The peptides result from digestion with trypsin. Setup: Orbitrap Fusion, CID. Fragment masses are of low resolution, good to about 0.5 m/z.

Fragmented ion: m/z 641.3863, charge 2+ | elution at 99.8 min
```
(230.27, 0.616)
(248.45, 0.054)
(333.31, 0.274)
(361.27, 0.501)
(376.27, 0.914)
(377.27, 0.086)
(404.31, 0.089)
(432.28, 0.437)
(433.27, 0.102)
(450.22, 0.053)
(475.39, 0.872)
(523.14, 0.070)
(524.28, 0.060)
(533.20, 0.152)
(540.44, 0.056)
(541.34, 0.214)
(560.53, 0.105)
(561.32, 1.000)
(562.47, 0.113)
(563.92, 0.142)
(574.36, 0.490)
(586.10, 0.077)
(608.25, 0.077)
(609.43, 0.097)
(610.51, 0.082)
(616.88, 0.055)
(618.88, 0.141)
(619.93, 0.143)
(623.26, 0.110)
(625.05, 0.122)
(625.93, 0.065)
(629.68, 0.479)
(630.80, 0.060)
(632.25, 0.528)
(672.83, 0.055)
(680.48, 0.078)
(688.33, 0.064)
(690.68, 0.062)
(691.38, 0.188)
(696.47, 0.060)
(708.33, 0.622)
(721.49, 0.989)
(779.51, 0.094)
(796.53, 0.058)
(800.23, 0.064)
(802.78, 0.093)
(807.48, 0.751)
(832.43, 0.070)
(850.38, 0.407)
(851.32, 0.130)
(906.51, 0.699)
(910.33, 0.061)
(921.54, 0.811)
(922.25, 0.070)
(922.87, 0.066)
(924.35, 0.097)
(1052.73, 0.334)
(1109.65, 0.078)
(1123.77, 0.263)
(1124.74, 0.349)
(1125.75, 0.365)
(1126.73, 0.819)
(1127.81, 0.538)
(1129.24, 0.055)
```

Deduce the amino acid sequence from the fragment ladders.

In neutral form, the 2+ precursor at m/z 641.3863 has a mass of 1280.758 Da.

From a start of water plus a proton (19.018), the y ions read from the C-terminal end:
y1 376.27: +357.25 = K(+229.16)
y2 475.39: +99.12 = V
y3 574.36: +98.97 = V
y4 721.49: +147.13 = F
y5 850.38: +128.89 = E
y6 921.54: +71.16 = A
Whole peptide (MH+) minus the last y ion: 360.23 = M with the terminal +229.16

b ions read from the N-terminal end; the starting point is a proton (1.007):
b2 432.28: +431.27 = a gap that could be A + M, or D + S, or T + T, after taking off the terminal +229.16
b3 561.32: +129.04 = E
b4 708.33: +147.01 = F
b5 807.48: +99.15 = V
b6 906.51: +99.03 = V
End of the b ladder to MH+ - H2O: 357.24 = K(+229.16)

Peptide matched to the spectrum: [TMT6plex]-MAEFVVK[TMT6plex], computed mass 1280.757 Da.

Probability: 0.99
Peak assignments: 333.31 a_1; 361.27 b_1 or y_4^2+; 376.27 y_1; 377.27 y_1 M+1; 404.31 a_2; 432.28 b_2; 433.27 b_2 M+1; 475.39 y_2; 533.20 a_3; 561.32 b_3; 562.47 b_3 M+1; 574.36 y_3; 632.25 precursor-H2O^2+; 708.33 b_4; 721.49 y_4; 807.48 b_5; 832.43 y_5-H2O; 850.38 y_5; 851.32 y_5 M+1; 906.51 b_6; 921.54 y_6